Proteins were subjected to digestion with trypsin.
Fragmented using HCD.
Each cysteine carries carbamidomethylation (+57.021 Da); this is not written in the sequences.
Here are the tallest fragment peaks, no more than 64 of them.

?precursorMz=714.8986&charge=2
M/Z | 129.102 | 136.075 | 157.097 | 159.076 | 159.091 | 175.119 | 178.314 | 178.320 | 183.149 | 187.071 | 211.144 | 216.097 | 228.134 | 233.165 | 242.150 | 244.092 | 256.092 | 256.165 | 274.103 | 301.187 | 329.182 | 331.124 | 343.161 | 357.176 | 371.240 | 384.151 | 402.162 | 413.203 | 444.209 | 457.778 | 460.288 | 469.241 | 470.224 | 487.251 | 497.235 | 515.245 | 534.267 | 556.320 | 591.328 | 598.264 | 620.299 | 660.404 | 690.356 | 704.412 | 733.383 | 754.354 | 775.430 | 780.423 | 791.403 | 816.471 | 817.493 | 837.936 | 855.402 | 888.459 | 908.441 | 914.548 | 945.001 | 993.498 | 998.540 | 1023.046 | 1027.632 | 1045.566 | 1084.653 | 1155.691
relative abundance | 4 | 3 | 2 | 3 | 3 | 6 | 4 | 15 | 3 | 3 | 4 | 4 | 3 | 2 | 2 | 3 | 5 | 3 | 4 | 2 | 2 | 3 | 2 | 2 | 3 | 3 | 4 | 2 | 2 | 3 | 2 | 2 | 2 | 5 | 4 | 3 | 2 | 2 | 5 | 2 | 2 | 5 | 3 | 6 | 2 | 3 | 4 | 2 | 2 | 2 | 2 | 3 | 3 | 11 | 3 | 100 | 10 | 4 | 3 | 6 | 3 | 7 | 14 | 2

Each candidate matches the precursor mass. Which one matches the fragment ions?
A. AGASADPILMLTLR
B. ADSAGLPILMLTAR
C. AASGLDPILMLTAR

B - ADSAGLPILMLTAR.

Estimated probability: 0.99
Marked peaks:
| m/z | ion |
|---|---|
| 159.076 | a2 |
| 175.119 | y1 |
| 183.149 | LP-CO internal |
| 187.071 | b2 |
| 211.144 | LP internal |
| 216.097 | SAG internal |
| 242.150 | AGL internal |
| 256.092 | b3-H2O |
| 274.103 | b3 |
| 329.182 | SAGL internal |
| 331.124 | DSAG internal |
| 384.151 | b5-H2O |
| 402.162 | b5 |
| 457.778 | y8 2+ |
| 460.288 | y4 |
| 487.251 | a6 |
| 497.235 | b6-H2O |
| 515.245 | b6 |
| 591.328 | y5 |
| 704.412 | y6 |
| 817.493 | y7 |
| 914.548 | y8 |
| 1027.632 | y9 |
| 1084.653 | y10 |
| 1155.691 | y11 |